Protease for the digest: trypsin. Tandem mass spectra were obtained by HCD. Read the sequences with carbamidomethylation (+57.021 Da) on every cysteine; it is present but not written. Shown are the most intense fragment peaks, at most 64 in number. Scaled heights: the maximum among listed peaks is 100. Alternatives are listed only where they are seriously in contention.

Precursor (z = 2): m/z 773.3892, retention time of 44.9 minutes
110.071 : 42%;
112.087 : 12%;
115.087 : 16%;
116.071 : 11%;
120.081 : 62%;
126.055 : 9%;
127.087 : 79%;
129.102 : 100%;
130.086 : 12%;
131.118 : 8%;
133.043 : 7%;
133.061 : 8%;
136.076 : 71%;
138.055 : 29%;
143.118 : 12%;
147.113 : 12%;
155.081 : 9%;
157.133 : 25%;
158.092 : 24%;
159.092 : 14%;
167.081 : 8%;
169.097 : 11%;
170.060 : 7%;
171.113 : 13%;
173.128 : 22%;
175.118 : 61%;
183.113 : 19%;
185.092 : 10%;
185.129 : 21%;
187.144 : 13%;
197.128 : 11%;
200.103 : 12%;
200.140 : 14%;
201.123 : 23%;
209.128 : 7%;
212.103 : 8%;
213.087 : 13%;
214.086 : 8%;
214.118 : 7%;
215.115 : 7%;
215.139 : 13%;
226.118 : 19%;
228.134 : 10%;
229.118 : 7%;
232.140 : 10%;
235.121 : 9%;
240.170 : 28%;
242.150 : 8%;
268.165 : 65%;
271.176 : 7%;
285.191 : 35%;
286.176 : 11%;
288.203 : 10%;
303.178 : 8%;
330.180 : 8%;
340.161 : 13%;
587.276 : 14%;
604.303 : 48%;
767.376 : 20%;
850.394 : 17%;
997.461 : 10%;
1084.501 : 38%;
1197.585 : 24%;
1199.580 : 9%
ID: IK(carb)LSFM(ox)YPSSTGR
Conf.: 25%
Lower-ranked matches: (carb)-IKLSFM(ox)YPSSTGR (confidence 15%)
Too few site-determining ions to place the modification firmly.
Observed mass: 1544.764 Da
Marked peaks (best match): 175.118 y1; 232.140 y2; 604.303 y6; 285.191 b2; 158.092 y1-NH3; 215.115 y2-NH3; 587.276 y6-NH3; 1084.501 y10-CH4SO; 1197.585 y11-CH4SO; 268.165 b2-NH3; 112.087 Imm-R-NH3; 120.081 Imm-F; 136.076 Imm-Y